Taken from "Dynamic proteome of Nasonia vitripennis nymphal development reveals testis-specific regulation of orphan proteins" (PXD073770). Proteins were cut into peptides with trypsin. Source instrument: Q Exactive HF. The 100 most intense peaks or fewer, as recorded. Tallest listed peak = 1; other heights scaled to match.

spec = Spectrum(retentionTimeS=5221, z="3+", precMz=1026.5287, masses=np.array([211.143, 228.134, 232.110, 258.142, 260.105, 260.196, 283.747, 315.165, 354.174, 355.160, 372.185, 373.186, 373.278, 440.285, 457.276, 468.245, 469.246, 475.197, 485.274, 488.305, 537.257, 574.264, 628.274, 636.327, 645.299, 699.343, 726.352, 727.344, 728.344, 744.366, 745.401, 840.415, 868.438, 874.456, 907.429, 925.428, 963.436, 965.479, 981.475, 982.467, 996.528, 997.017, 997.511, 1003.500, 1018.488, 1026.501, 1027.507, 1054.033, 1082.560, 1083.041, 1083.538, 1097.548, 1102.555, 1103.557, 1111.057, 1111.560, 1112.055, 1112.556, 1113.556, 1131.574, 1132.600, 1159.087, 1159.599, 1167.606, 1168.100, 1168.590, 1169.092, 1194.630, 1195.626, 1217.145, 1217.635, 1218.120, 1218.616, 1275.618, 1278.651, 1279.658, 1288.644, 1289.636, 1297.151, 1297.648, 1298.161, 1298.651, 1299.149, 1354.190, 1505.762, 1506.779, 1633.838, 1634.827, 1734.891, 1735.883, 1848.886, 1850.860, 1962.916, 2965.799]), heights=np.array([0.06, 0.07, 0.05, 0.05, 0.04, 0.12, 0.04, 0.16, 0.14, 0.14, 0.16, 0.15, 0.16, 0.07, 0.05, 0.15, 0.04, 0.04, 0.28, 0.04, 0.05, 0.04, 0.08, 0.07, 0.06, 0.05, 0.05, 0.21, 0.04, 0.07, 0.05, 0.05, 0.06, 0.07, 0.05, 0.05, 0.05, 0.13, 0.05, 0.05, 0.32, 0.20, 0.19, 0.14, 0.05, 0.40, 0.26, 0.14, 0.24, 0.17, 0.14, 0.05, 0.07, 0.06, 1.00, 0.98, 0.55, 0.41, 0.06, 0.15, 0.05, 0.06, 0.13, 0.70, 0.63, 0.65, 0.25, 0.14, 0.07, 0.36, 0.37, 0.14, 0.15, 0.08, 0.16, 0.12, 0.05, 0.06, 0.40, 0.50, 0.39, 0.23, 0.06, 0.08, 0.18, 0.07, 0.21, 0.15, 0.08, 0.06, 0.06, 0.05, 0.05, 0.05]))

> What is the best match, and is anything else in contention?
{"GISNLC(cam)VIGGDGSLTGANLFKEEWADLLK": "99%"}

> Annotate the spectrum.
* 228.13 = NL internal
* 232.11 = C(cam)V-CO internal
* 258.14 = b3
* 260.11 = C(cam)V internal
* 260.20 = y2
* 315.17 = ISN internal
* 354.17 = b4-H2O
* 355.16 = b4-NH3
* 372.19 = b4
* 373.19 = LC(cam)V internal
* 373.28 = y3
* 457.28 = a5
* 468.25 = b5-NH3
* 469.25 = b5-NH3 iso1
* 475.20 = SNLC(cam) internal
* 485.27 = b5
* 488.31 = y4
* 628.27 = b6-NH3
* 645.30 = b6
* 726.35 = b7-H2O
* 727.34 = b7-NH3
* 728.34 = b7-NH3 iso1
* 744.37 = b7
* 840.42 = b8-NH3
* 874.46 = y7
* 996.53 = y18^2+
* 1003.50 = y8
* 1054.03 = y19^2+
* 1082.56 = y20^2+
* 1102.56 = b22^2+
* 1111.06 = y21^2+
* 1111.56 = y21^2+ iso1
* 1112.06 = y21^2+ iso2
* 1112.56 = y21^2+ iso3
* 1159.09 = y22-NH3^2+
* 1159.60 = y22-NH3^2+ iso1
* 1167.61 = y22^2+
* 1168.10 = y22^2+ iso1
* 1217.15 = y23^2+
* 1278.65 = y10
* 1279.66 = y10 iso1
* 1288.64 = y24-NH3^2+
* 1297.15 = y24^2+
* 1297.65 = y24^2+ iso1
* 1298.16 = y24^2+ iso2
* 1298.65 = y24^2+ iso3
* 1633.84 = y14
* 1734.89 = y15
* 1735.88 = y15 iso1

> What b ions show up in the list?
b3, b4, b5, b6, b7 and b22.

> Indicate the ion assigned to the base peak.
m/z: 1111.057 | Ion: y21^2+ | Description: the last 21 residues (GGDGSLTGANLFKEEWADLLK), charge 2+

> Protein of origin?
ATP-dependent 6-phosphofructokinase (100115310, A0A7M7HAR5), residues 112 to 140.

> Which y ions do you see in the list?
y2, y3, y4, y7, y8, y10, y14, y15, y18, y19, y20, y21, y22, y23 and y24.